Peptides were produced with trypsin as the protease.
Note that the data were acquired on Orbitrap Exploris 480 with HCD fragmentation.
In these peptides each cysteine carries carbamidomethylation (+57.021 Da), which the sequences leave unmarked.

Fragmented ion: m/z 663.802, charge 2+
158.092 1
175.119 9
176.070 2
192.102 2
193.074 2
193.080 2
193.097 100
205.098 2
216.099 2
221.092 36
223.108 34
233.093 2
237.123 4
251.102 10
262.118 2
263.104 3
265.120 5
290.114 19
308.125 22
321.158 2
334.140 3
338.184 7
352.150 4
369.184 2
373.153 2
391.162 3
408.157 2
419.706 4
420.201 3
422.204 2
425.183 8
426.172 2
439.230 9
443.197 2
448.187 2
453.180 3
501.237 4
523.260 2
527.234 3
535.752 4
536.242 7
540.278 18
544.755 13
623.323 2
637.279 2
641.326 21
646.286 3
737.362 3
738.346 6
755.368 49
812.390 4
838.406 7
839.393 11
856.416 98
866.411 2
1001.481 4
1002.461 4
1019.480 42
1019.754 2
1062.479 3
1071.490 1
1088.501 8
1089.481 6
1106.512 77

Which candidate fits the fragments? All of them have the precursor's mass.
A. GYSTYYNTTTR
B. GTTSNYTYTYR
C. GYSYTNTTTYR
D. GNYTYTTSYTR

The answer is C.

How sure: firm
Fragment assignments:
158.092,y1-NH3
175.119,y1
193.097,a2
216.099,int TN
221.092,b2
223.108,int YS-CO
233.093,int YS-H2O
237.123,int YT-CO
251.102,int YS
265.120,int YT
290.114,b3-H2O
308.125,b3
321.158,y2-NH3
334.140,int SYT-H2O
338.184,y2
352.150,int SYT
369.184,y6-H2O 2+
419.706,y7-H2O 2+
420.201,y7-NH3 2+
422.204,y3-NH3
439.230,y3
453.180,b4-H2O
501.237,y8-H2O 2+
540.278,y4
544.755,y9-H2O 2+
641.326,y5
737.362,y6-H2O
738.346,y6-NH3
755.368,y6
838.406,y7-H2O
839.393,y7-NH3
856.416,y7
1002.461,y8-NH3
1019.480,y8
1088.501,y9-H2O
1089.481,y9-NH3
1106.512,y9